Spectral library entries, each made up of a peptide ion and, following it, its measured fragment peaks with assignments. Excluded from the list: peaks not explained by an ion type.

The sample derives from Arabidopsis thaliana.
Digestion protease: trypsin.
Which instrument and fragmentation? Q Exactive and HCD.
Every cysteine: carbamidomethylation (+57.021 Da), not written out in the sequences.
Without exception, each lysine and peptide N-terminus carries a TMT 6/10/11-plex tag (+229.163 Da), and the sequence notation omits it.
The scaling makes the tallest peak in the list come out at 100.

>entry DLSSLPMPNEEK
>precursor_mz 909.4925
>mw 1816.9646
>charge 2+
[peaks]
(212.101, 3) <int PN>
(230.170, 42) <cleaved tag>
(345.197, 31) <b1+>
(376.275, 25) <y1+>
(430.285, 8) <a2+>
(458.278, 16) <b2+>
(505.317, 14) <y2+>
(517.313, 3) <a3+>
(545.312, 21) <b3+>
(604.348, 11) <a4+>
(614.334, 16) <b4-H2O+>
(632.345, 56) <b4+>
(634.361, 6) <y3+>
(717.435, 24) <a5+>
(727.419, 19) <b5-H2O+>
(731.369, 3) <y4-NH3+>
(745.427, 54) <b5+>
(748.395, 4) <y4+>
(827.440, 4) <y5-H2O+>
(842.480, 11) <b6+>
(845.455, 85) <y5+>
(900.482, 12) <prec-H2O++>
(945.529, 7) <a7+>
(973.521, 22) <b7+>
(976.499, 12) <y6+>
(1056.529, 5) <y7-NH3+>
(1073.548, 100) <y7+>
(1186.640, 7) <y8+>
(1273.655, 8) <y9+>
(1360.697, 8) <y10+>
(1442.704, 5) <b11+>
(1473.772, 7) <y11+>
Conf.: almost certain